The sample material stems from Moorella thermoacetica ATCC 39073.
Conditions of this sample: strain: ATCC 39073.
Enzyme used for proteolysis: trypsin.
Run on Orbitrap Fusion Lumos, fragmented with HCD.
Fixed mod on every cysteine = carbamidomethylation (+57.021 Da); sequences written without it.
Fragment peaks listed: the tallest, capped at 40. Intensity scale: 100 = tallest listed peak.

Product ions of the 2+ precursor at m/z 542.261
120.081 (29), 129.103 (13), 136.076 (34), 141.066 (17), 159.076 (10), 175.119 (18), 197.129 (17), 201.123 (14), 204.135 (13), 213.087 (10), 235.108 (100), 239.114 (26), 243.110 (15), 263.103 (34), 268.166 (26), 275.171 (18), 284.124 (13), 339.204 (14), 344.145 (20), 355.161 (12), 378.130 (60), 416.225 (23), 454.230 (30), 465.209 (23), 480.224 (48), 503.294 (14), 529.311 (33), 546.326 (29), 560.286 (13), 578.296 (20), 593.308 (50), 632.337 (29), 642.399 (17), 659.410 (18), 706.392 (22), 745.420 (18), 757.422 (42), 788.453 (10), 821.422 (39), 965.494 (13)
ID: DFDLLTM[+15.9949]GR (99%)
PTMs: oxidation on M7
Calculated monoisotopic mass: 1082.5066 Da
Matched intensity: 50%
Cleavages seen: 5 of 8
Stretches of unproven order: D1-F2, T6-G8
Peaks accounted for:
a2: 235.108
b3: 378.130
y5: 593.308
y4: 480.224
y7-CH4SO: 757.422
y7: 821.422
b2: 263.103
y5-CH4SO: 529.311
Imm-F: 120.081
y4-CH4SO: 416.225
y6: 706.392
y1: 175.119